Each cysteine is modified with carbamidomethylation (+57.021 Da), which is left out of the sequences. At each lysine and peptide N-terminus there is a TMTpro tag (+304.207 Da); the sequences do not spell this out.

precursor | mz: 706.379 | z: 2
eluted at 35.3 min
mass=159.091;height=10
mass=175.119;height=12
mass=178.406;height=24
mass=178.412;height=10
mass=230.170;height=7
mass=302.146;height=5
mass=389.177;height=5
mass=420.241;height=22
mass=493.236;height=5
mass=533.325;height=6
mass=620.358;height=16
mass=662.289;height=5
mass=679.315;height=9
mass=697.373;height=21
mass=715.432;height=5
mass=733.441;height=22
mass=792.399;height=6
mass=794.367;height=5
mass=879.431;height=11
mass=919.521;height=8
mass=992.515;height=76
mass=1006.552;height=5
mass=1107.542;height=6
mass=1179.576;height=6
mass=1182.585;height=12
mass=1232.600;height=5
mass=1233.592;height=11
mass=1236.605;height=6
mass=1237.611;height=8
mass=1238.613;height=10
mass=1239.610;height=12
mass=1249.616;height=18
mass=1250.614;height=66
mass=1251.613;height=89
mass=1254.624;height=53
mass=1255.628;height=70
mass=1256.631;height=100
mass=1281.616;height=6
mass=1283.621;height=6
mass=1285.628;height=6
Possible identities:
  DLSIWSSGSR, 99%
Molecular formula: C55[13C]7H99N15[15N]2O20
Theoretical neutral mass: 1410.7428 Da
Explained intensity: 32%
Taxon: Homo sapiens
Order taken from the database: S7-S9
Assignments:
| m/z | ion |
|---|---|
| 159.091 | Imm-W |
| 175.119 | y1 |
| 302.146 | y3-NH3 |
| 389.177 | y4-NH3 |
| 420.241 | b1 |
| 493.236 | y5 |
| 533.325 | b2 |
| 620.358 | b3 |
| 662.289 | y6-NH3 |
| 679.315 | y6 |
| 697.373 | precursor-H2O^2+ |
| 715.432 | b4-H2O |
| 733.441 | b4 |
| 792.399 | y7 |
| 879.431 | y8 |
| 919.521 | b5 |
| 992.515 | y9 |
| 1006.552 | b6 |

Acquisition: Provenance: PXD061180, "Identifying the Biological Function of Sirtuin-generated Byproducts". Biological source: Homo sapiens. Protein cleavage by trypsin. Acquired on Orbitrap Fusion Lumos with HCD.